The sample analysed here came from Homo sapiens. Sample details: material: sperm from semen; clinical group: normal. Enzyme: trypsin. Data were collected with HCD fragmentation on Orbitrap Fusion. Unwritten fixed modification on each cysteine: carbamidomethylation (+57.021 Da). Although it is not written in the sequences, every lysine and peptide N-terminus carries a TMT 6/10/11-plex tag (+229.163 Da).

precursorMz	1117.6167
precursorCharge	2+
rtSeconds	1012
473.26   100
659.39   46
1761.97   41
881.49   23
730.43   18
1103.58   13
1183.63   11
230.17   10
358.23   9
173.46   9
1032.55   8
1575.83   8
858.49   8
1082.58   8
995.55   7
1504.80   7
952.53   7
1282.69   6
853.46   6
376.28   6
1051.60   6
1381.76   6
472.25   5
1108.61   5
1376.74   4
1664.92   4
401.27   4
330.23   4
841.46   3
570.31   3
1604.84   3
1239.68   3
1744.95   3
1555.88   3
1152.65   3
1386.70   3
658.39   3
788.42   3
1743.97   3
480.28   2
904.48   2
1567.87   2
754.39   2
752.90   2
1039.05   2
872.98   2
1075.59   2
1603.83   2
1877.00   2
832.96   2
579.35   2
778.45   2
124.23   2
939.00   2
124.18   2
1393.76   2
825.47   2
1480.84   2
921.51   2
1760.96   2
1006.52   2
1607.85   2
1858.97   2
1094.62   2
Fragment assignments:
- cleaved tag, 230.17
- a1, 330.23
- b1, 358.23
- y1, 376.28
- b2, 473.26
- int PPSVV, 480.28
- b3, 570.31
- int PPSVVV, 579.35
- y4, 659.39
- y5, 730.43
- b12++, 752.90
- b5, 754.39
- b13++, 788.42
- a6, 825.47
- y14++, 832.96
- y6-NH3, 841.46
- b6, 853.46
- y6, 858.49
- y15-NH3++, 872.98
- y15++, 881.49
- y16++, 939.00
- b7, 952.53
- y7, 995.55
- b8, 1051.60
- y8, 1082.58
- prec-H2O++, 1108.61
- b9, 1152.65
- y9, 1183.63
- b10, 1239.68
- y10, 1282.69
- b11, 1376.74
- y11, 1381.76
- y12, 1480.84
- b12, 1504.80
- y13, 1567.87
- b13, 1575.83
- y14, 1664.92
- y15-H2O, 1743.97
- y15-NH3, 1744.95
- y15, 1761.97
- y16, 1877.00
Putative peptide: QDPPSVVVTSHQAPGEK, probability 99%
Error: +3.6 ppm; Intensity explained: 84%; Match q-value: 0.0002; Protein match: Zinc-alpha-2-glycoprotein (AZGP1, P25311); Protein positions: 204-220; Observed mass: 2233.219 Da; Order not shown by the fragments: P14-E16